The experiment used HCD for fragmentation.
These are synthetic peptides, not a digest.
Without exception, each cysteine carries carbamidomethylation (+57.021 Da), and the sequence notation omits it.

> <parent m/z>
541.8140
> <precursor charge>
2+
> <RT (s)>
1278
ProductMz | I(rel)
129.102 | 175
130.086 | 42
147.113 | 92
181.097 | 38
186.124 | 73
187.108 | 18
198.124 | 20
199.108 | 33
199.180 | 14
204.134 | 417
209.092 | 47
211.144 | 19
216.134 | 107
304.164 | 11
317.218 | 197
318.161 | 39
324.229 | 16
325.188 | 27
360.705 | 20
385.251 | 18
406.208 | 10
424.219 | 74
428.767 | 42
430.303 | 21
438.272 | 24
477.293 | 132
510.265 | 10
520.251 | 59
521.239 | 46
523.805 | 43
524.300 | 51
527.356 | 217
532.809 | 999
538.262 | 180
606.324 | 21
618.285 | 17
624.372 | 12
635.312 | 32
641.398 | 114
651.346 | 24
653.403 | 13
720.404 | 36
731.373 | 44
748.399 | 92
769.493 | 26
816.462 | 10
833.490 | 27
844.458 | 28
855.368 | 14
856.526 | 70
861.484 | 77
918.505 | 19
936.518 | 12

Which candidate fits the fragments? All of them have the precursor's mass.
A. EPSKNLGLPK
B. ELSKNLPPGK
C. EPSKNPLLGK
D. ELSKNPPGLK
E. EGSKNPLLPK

Best fit: C

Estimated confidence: 99%
Identified fragments:
- 532.809: parent-H2O^2
- 204.134: y2
- 527.356: y5
- 317.218: y3
- 538.262: b5-H2O
- 129.102: y1-H2O
- 477.293: y9^2
- 641.398: y6
- 216.134: internal SK
- 748.399: b7-H2O
- 147.113: y1
- 861.484: b8-H2O
- 424.219: b4-H2O
- 186.124: y2-H2O
- 856.526: y8
- 209.092: b2-H2O
- 428.767: y8^2
- 130.086: y1-NH3
- 318.161: b6-H2O^2
- 199.108: a2
- 635.312: b6-H2O
- 325.188: internal NPL
- 769.493: y7
- 438.272: internal NPLL
- 430.303: y4
- 198.124: internal SK-H2O
- 211.144: internal PL
- 918.505: b9-H2O
- 187.108: y2-NH3
- 385.251: y7^2
- 324.229: internal PLL
- 936.518: b9
- 624.372: y6-NH3